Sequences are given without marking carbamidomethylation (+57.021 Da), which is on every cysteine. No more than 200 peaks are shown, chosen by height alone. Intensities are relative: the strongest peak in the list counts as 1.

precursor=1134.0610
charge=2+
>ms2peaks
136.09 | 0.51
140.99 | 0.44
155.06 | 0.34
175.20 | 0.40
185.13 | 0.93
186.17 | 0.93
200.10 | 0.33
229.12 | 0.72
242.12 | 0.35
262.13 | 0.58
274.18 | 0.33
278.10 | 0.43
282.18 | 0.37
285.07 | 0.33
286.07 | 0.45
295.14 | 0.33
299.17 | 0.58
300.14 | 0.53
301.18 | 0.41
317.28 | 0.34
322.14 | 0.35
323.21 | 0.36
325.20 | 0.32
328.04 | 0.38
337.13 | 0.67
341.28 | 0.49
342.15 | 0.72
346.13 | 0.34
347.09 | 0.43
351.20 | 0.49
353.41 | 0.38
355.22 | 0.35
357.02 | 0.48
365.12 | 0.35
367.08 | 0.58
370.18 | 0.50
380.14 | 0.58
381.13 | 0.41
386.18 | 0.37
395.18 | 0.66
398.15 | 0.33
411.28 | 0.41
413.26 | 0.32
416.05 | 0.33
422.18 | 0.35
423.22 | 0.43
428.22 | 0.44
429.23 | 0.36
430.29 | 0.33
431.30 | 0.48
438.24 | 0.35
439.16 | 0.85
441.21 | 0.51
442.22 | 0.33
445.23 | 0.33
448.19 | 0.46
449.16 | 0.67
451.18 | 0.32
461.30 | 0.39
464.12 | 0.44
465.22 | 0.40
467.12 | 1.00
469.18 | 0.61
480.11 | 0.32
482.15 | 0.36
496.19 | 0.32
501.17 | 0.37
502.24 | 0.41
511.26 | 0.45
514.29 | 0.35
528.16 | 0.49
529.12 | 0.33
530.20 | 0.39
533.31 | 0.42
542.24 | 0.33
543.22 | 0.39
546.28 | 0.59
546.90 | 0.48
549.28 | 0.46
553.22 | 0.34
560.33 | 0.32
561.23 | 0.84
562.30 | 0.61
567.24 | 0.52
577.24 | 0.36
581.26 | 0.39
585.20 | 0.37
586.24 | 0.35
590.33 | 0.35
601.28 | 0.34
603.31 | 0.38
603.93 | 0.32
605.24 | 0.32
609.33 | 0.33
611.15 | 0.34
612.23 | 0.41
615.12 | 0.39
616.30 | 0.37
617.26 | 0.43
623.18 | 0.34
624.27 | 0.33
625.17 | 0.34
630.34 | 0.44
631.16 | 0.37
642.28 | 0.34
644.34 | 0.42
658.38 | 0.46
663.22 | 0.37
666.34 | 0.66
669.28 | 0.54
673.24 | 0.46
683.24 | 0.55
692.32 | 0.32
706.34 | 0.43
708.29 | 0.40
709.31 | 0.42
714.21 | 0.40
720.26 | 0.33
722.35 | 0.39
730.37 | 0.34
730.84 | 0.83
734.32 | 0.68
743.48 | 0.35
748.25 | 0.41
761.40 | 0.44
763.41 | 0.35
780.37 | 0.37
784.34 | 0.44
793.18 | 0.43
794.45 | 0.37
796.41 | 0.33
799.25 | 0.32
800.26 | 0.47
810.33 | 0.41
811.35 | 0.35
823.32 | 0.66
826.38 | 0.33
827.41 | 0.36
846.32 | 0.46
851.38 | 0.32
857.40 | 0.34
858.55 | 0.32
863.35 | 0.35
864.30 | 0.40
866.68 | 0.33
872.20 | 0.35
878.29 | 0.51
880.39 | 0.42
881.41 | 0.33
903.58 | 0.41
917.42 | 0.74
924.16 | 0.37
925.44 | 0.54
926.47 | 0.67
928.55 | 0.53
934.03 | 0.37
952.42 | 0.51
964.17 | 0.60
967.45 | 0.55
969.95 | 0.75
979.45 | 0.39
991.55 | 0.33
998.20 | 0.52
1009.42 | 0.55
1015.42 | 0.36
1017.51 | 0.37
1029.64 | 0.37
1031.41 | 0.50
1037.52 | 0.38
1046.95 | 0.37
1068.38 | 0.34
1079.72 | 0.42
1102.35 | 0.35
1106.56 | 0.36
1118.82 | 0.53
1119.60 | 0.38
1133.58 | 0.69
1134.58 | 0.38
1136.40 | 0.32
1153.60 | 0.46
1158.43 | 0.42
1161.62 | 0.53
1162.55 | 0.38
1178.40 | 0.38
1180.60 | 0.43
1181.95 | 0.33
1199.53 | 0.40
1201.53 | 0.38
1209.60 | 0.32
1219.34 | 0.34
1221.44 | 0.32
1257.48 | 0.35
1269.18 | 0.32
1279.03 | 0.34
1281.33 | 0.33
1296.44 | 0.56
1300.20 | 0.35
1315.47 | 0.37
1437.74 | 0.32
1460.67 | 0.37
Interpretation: ANSGHPGLPMGAAPMAFVLWDK
Chance of being right: 98%
Also possible: none
Modifications: none; Chemical formula: C103H155N27O27S2; Calculated mass: 2266.1027 Da; Precursor mass error: +2.1 ppm; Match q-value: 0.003; Taxon: Trichodesmium erythraeum
Identified fragments: 186.17 is b2+ | 262.13 is y2+ | 448.19 is y3+ | 467.12 is b5+ | 561.23 is y4+ | 734.32 is b8+ | 878.29 is y7+ | 1009.42 is y8+ | 1106.56 is y9+ | 1460.67 is b16+

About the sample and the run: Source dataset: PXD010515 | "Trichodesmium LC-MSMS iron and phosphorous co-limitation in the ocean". The sample was prepared from Trichodesmium erythraeum IMS101. Recorded for this sample: strain: IMS101. Enzymatic digestion was performed using trypsin. Acquisition was done on Orbitrap Fusion. Fragment masses are of low resolution, good to about 0.5 m/z.